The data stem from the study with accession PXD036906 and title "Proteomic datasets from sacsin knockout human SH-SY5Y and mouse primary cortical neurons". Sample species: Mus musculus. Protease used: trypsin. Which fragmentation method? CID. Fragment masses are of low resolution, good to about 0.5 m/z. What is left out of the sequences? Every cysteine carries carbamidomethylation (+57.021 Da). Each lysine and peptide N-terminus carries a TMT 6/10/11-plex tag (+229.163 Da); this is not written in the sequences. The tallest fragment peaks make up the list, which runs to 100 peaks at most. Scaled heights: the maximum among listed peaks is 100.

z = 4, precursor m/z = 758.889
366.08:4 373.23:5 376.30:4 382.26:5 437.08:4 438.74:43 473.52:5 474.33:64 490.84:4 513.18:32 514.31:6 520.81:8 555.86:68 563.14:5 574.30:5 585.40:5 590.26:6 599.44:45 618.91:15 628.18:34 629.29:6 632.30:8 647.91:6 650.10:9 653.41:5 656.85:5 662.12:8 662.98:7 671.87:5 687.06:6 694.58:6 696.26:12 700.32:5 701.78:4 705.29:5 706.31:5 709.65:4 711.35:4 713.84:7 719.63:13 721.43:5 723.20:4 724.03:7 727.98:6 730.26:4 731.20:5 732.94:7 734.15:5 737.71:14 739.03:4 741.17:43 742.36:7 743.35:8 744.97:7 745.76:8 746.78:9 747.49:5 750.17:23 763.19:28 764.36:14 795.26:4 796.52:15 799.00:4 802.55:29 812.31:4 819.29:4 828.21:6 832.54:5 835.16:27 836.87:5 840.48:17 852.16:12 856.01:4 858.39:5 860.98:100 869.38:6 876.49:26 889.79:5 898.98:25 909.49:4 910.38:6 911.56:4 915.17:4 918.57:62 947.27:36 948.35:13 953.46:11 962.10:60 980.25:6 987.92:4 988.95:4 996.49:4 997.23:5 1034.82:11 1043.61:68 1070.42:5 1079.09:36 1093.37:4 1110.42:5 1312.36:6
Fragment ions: 513.18 (y(4)) | 628.18 (y(5) +D) | 741.17 (y(6) +L) | 869.38 (y(7) +Q) | 618.91 (y(11)(2+)) | 662.12 (y(12)(2+) +S) | 719.63 (y(13)(2+) +N) | 812.31 (y(14)(2+) +W) | 860.98 (y(15)(2+) +P) | 918.57 (y(16)(2+) +D) | 962.10 (y(17)(2+) +S) | 1043.61 (y(18)(2+) +Y) | 1079.09 (y(19)(2+) +A) | 563.14 (b(3) +DAF) | 650.10 (b(4) +S) | 763.19 (b(5) +L) | 876.49 (b(6) +L) | 438.74 (b(6)(2+)) | 474.33 (b(7)(2+) +A) | 1110.42 (b(8) +Y) | 555.86 (b(8)(2+)) | 1312.36 (b(10) +SD) | 898.98 (b(14)(2+)) | 632.30 (b(4)-H2O) | 947.27 (b(15)(2+) or b(7)) | 1034.82 (y(18)-NH3(2+) or y(18)-H2O(2+)) | 514.31 (y(4) M+1) | 629.29 (y(5) M+1) | 742.36 (y(6) M+1) | 764.36 (b(5) M+1)
Best match: DAFSLLAYSDPWNSPVGNQLDPIQR [0.99]
Molecular formula: C134[13C]4H207N34[15N]O42
Calculated monoisotopic mass: 3031.5242 Da
Explained intensity: 62%
Backbone bonds with an ion: 16 of 24
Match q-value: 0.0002
From protein: Ran-binding protein 9 (Ranbp9, P69566)
Taxon: Mus musculus
Observed mass: 3031.527 Da